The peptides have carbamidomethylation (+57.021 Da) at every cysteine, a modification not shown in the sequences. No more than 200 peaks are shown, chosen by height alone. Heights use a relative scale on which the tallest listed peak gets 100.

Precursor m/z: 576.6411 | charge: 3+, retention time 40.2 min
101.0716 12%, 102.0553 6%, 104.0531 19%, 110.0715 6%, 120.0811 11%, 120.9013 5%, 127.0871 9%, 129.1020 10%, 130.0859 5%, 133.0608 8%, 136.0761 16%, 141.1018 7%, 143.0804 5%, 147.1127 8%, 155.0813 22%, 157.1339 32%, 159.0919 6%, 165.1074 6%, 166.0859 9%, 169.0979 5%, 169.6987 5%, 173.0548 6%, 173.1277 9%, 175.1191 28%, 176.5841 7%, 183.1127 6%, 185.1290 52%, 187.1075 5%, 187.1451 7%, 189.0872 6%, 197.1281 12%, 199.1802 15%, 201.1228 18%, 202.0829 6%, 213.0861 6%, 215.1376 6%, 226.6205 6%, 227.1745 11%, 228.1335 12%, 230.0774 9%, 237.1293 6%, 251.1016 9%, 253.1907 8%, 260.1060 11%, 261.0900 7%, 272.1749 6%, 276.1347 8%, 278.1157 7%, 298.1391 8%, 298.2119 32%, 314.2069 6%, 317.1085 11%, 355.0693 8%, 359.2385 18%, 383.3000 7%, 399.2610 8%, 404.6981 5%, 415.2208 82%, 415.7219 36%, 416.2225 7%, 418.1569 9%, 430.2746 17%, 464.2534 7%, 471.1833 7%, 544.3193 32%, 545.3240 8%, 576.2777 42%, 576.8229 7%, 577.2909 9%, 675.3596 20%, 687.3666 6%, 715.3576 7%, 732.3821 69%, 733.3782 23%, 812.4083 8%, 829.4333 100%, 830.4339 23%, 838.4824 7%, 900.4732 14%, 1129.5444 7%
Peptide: LAILTSGGDAPGMNAAIR
How sure: 99%
Chemical formula: C73H126N22O24S | Calculated mass: 1726.9036 Da | Explained intensity: 66% | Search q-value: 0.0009 | Neutral mass: 1726.901 Da
Assignments: 829.4333 [y8]; 415.2208 [y8²⁺]; 732.3821 [y7]; 185.1290 [b2]; 415.7219 [y8²⁺ isotope]; 157.1339 [a2]; 544.3193 [y5]; 298.2119 [b3]; 175.1191 [y1]; 830.4339 [y8 isotope]; 155.0813 [internal PG]; 675.3596 [y6]; 104.0531 [imm(M)]; 359.2385 [y3]; 430.2746 [y4]; 199.1802 [internal IL-CO]; 900.4732 [y9]; 197.1281 [internal LT-H2O]; 227.1745 [internal IL]; 317.1085 [internal SGGD]; 127.0871 [internal PG-CO]; 230.0774 [internal GGD]; 812.4083 [y8-NH3]; 399.2610 [internal AILT]; 545.3240 [y5 isotope]; 187.1451 [internal LT-CO]; 141.1018 [internal AP-CO]; 715.3576 [y7-NH3]; 1129.5444 [y12]; 416.2225 [y8²⁺ 2nd isotope]; 202.0829 [internal SGG]; 189.0872 [internal TS]; 215.1376 [internal LT]; 173.0548 [internal GD]; 169.0979 [internal AP]; 143.0804 [internal AA]

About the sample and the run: enzyme=trypsin. The measurements used Q Exactive HF as the mass spectrometer and HCD for fragmentation.